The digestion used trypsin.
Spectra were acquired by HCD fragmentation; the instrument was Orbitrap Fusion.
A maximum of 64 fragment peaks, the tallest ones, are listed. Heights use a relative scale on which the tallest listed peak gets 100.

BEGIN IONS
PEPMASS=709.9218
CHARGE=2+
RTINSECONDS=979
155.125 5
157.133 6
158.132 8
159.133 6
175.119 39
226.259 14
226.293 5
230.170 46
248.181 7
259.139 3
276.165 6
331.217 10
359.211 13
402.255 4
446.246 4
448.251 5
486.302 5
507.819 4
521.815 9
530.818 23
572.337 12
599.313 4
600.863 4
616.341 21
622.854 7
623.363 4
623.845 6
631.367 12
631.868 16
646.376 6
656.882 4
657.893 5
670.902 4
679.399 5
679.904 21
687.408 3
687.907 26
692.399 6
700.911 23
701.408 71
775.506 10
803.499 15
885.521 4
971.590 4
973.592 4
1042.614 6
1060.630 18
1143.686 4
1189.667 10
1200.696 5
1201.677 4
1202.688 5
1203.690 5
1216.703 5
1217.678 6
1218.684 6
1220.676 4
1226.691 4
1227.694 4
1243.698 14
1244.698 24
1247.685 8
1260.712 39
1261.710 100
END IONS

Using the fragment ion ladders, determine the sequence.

With m/z 709.9218 and charge 2+, the precursor has a neutral mass of 1417.829 Da.

y fragments, read from the C-terminus, starting with one water and one proton (19.018):
y1 175.119: +156.101 = R
y2 276.165: +101.046 = T
y4 448.251: +172.086 = a gap, perhaps A + T
y6 616.341: +168.090 = a gap, perhaps A + P
y7 973.592: +357.251 = K(+229.16)
y8 1060.630: +87.038 = S
Spacing between the final y ion and MH+: 358.21 = E with the terminal +229.16

The b-ion series, read from the N-terminus, with a start of 1.007 (one proton):
b1 359.211: +358.204 = E with the terminal +229.16
b2 446.246: +87.035 = S
b3 803.499: +357.253 = K(+229.16)
b5 971.590: +168.091 = a gap, perhaps A + P
b6 1042.614: +71.024 = A
Remaining mass between the last b ion and MH+ - H2O: 358.21 = an unassigned stretch

b 1042.614 plus y 276.165 differs from the neutral mass plus two protons by 101.06 = T

What the steps support is [TMT6plex]-ESK[TMT6plex]{168.091}ATTR; they leave the rest open.

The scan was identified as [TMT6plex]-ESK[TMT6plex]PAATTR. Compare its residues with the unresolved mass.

168.091 = PA (calculated 168.090)
Whole peptide: calculated 1417.829 Da, measured 1417.829.

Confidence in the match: 99%
Marked peaks: 175.119 -> y1, 276.165 -> y2, 448.251 -> y4, 616.341 -> y6, 973.592 -> y7, 1060.630 -> y8, 530.818 -> y8^2, 359.211 -> b1, 446.246 -> b2, 803.499 -> b3, 971.590 -> b5, 486.302 -> b5^2, 1042.614 -> b6, 521.815 -> b6^2, 1143.686 -> b7, 572.337 -> b7^2, 622.854 -> b8^2, 259.139 -> y2-17, 599.313 -> y6-17, 1226.691 -> b8-18, 1227.694 -> b8-17, 331.217 -> a1, 775.506 -> a3, 700.911 -> p-18^2, 701.408 -> p-17^2, 230.170 -> tag ion